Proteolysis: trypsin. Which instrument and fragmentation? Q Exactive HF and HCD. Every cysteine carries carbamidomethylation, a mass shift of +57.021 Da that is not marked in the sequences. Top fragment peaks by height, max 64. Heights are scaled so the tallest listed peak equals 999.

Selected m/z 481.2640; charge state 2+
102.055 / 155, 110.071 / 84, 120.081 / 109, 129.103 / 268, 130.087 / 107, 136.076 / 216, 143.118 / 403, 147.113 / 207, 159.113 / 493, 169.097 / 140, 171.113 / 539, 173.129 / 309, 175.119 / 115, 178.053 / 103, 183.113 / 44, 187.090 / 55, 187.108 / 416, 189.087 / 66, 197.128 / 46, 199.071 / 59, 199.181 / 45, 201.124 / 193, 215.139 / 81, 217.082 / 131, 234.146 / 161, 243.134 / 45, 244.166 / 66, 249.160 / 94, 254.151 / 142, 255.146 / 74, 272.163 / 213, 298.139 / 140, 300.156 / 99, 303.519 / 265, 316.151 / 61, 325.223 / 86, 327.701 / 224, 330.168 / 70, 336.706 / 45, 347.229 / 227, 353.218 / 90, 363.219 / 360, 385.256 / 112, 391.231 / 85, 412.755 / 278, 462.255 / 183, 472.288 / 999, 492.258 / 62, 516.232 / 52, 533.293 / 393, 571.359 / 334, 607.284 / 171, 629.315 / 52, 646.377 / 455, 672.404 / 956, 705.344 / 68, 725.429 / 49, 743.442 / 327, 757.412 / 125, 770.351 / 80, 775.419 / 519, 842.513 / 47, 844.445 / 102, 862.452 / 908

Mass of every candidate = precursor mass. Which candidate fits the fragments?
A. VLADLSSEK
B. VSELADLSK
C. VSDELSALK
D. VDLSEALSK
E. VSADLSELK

Best fit: B
The counts of b and y ions that match are 2 for A, 10 for B, 4 for C, 4 for D and 4 for E.

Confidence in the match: near certain
Peak assignments: 862.452 (y8), 775.419 (y7), 159.113 (a2), 646.377 (y6), 187.108 (b2), 533.293 (y5), 129.103 (y1-H2O), 347.229 (y3), 147.113 (y1), 462.255 (y4), 234.146 (y2), 102.055 (imm E), 169.097 (b2-H2O), 298.139 (b3-H2O), 757.412 (y7-H2O), 130.087 (y1-NH3), 844.445 (y8-H2O), 300.156 (int. LAD), 330.168 (int. SEL), 316.151 (b3)